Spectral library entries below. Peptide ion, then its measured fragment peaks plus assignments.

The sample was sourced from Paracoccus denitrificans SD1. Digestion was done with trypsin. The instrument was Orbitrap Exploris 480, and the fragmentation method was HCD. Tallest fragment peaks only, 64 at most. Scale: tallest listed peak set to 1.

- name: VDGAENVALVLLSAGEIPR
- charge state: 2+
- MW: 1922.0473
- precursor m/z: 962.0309
m/e                relative abundance Annotation
136.076            0.021
137.640            0.051
175.119            0.045              y1
201.123            0.021              internal-LS
215.103            0.017              b2
226.082            0.016              internal-EN-H2O
244.093            0.080              internal-EN
258.107            0.023              internal-GAE
272.124            0.072              b3
272.171            0.183              y2
297.156            0.041
315.131            0.019              internal-AEN
315.167            0.020              a4
325.151            0.026              b4-H2O
343.161            0.078              b4
373.135            0.068              internal-DGAE
385.255            0.077              y3
454.194            0.020              b5-H2O
470.152            0.017
471.222            0.051
472.204            0.052              b5
487.174            0.019
526.249            0.021
541.228            0.043
551.208            0.022
568.237            0.044              b6-H2O
569.220            0.158              b6-NH3
571.319            0.114              y5
586.245            0.159              b6
640.288            0.081
642.358            0.182              y6
657.286            0.076
667.302            0.017              b7-H2O
668.289            0.116              b7-NH3
685.316            0.151              b7
729.388            0.431              y7
739.327            0.059              b8-NH3
753.345            0.021
754.393            0.017
756.347            0.083              b8
770.373            0.048
842.472            0.348              y8
852.413            0.052              b9-NH3
869.436            0.118              b9
953.509            0.018              precursor-NH3++
955.555            0.646              y9
968.501            0.056              b10
982.522            0.024
1054.626           0.475              y10
1064.575           0.018
1066.544           0.026
1067.221           0.017
1081.589           0.052              b11
1112.496           0.020
1167.709           0.475              y11
1176.484           0.018
1238.450           0.021
1238.748           1.000              y12
1239.047           0.023
1337.812           0.139              y13
1388.656           0.017
1451.867           0.163              y14
1452.848           0.080
1580.901           0.063              y15
Estimated confidence: confident, 99%

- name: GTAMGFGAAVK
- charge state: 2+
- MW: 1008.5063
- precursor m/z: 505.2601
m/e                relative abundance Annotation
70.066             0.073
72.082             0.133              imm. V
72.152             0.048
74.061             0.089              imm. T
84.045             0.028
84.081             0.066              imm. K-NH3
86.061             0.093
86.097             0.261
97.361             0.025
102.056            0.027
104.053            0.211              imm. M
110.072            0.058
113.071            0.136
120.081            0.095              imm. F
127.087            0.154
129.102            0.093              y1-H2O
130.086            0.074              y1-NH3
131.082            0.282              a2
136.076            0.080
141.066            0.341              b2-H2O
143.119            0.024
145.097            0.045              internal-TA-CO
147.113            0.185              y1
151.050            0.026
159.077            0.321              b2
167.056            0.029
167.081            0.145
173.092            0.044              internal-TA
175.090            0.218              internal-AM-CO
175.119            0.056
184.108            0.049
200.104            0.037              internal-GAA
203.084            0.102              internal-AM
206.092            0.047
212.103            0.791              b3-H2O
230.113            0.282              b3
246.181            0.106              y2
254.096            0.067
282.091            0.029
285.156            0.115
299.062            0.032
299.172            0.025              internal-GAAV
301.060            0.038
317.218            0.122              y3
333.158            0.062              internal-GFGA
376.196            0.054
388.256            0.033              y4
390.707            0.053              y8++
404.192            0.101
417.038            0.026
445.276            0.202              y5
459.240            0.031
475.273            0.053
487.271            0.027
496.255            0.059              precursor-H2O++
496.765            0.034
503.258            0.066
535.233            0.041
592.345            0.155              y6
606.279            0.031
634.303            0.024
649.366            1.000              y7
780.406            0.408              y8
851.445            0.284              y9
Estimated confidence: confident, 99%

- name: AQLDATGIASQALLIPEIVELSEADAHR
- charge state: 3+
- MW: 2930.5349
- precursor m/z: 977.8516
m/e                relative abundance Annotation
227.102            0.079              internal-PE
287.134            0.030              internal-ASQ
298.213            0.028              internal-ALL
300.156            0.014              internal-LDA
313.187            0.047              b3
340.186            0.065              internal-IPE
358.171            0.014              internal-ASQA
383.217            0.061              y3
400.218            0.024              a4
411.185            0.023              b4-NH3
428.212            0.054              b4
439.255            0.031              internal-PEIV
458.227            0.026
471.259            0.049              a5
495.292            0.022
498.241            0.026              y4
499.249            0.033              b5
511.254            0.024
513.302            0.032
529.264            0.028
564.286            0.062
568.301            0.033              internal-PEIVE
569.281            0.048              y5
584.343            0.075
600.300            0.025              b6
620.829            0.028
639.312            0.024              b7-H2O
641.360            0.014
657.321            0.042              b7
697.422            0.051
698.321            0.035              y6
733.367            0.202              y13++
742.407            0.037              a8
752.399            0.028              b8-H2O
754.443            0.036
770.399            0.059              b8
785.352            0.099              y7
789.913            0.040              y14++
815.388            0.014
841.442            0.031              b9
855.489            0.034
867.528            0.014
898.437            0.092              y8
928.466            0.042              b10
1023.542           0.023
1027.476           0.109              y9
1041.557           0.031
1080.578           0.025
1081.582           0.061              y20++
1109.564           0.024              b12-H2O
1126.549           0.108              y10
1167.631           0.029
1239.636           0.052              y11
1240.653           0.059              b13
1336.739           0.022
1353.714           0.032
1368.675           0.027              y12
1448.743           0.025
1465.727           1.000              y13
1578.818           0.141              y14
1691.899           0.078              y15
1804.966           0.029              y16
1806.005           0.030              b18
1877.033           0.023
Estimated confidence: confident, 99%

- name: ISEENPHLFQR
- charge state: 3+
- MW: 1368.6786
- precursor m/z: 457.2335
m/e                relative abundance Annotation
97.364             0.083
102.056            0.185              imm. E
110.072            0.329              imm. H
115.050            0.128
120.081            0.439              imm. F
129.102            0.497
130.086            0.093
136.076            0.102
147.113            0.128
166.061            0.082
173.128            0.323              a2
175.119            0.330              y1
187.108            0.172
189.087            0.369              internal-SE-CO
201.123            0.265              b2
204.133            0.085
207.124            0.086              internal-PH-CO
215.139            0.087
217.082            0.551              internal-SE
225.098            0.112
226.082            0.105              internal-EN-H2O
233.165            0.180
235.120            0.142              internal-PH
244.092            0.125              internal-EN
244.165            0.096
259.092            0.081              internal-EE
303.177            0.122              y2
346.124            0.177              internal-SEE
350.697            0.390              y5++
378.684            0.093
385.213            0.116
386.222            0.112
390.216            0.077
399.224            0.641              y6++
450.246            0.371              y3
460.169            0.083              internal-SEEN
499.295            0.097
511.761            0.177              y8-H2O++
518.921            0.231
519.259            0.249
520.768            0.179              y8++
528.784            0.084
563.331            0.446              y4
564.318            0.234
564.813            0.140
567.769            0.103
571.290            0.146
576.282            0.238              y9-H2O++
585.283            0.155              y9++
590.771            0.178
602.281            0.097
619.305            0.078
619.799            0.091              y10-H2O++
620.293            0.303              y10-NH3++
628.805            0.959              y10++
651.294            0.152
652.295            0.323              b6-H2O
682.333            0.103
690.376            0.086
700.389            0.228              y5
797.442            1.000              y6
799.356            0.154
911.487            0.211              y7
1040.517           0.141
Estimated confidence: confident, 99%

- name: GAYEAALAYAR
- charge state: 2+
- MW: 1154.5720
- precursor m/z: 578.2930
m/e                relative abundance Annotation
81.713             0.026
84.045             0.032              imm. E-H2O
84.081             0.031
86.097             0.180              imm. L/I
89.072             0.051
97.361             0.023
101.071            0.105              a2
102.055            0.026              imm. E
110.071            0.049
120.081            0.055
129.066            0.056              b2
129.102            0.070
133.086            0.029
136.076            1.000              imm. Y
143.118            0.026
147.113            0.038
169.134            0.036
171.112            0.072
175.119            0.138              y1
183.077            0.058
183.149            0.056
197.128            0.068
200.103            0.097
207.112            0.058              internal-AY-CO
211.143            0.064
213.086            0.021
226.155            0.016
229.129            0.032              y2-NH3
235.108            0.036              internal-AY
244.165            0.233
246.155            0.044              y2
247.107            0.033
254.150            0.027
258.108            0.032
265.118            0.127              internal-YE-CO
292.128            0.134              b3
293.112            0.204              internal-YE
311.135            0.033
329.146            0.028
353.218            0.026
364.150            0.068              internal-AYE
392.193            0.026              y3-NH3
393.176            0.032              a4
409.219            0.102              y3
421.172            0.034              b4
447.186            0.027
456.248            0.015
456.788            0.028
457.293            0.046
480.256            0.240              y4
569.283            0.025              precursor-H2O++
593.340            0.248              y5
622.329            0.032
664.376            0.375              y6
690.343            0.031
735.414            0.548              y7
827.422            0.085
846.438            0.110              y8-H2O
864.457            0.286              y8
938.460            0.030
945.502            0.039
954.478            0.028
955.485            0.101
1027.519           0.057              y9
Estimated confidence: confident, 99%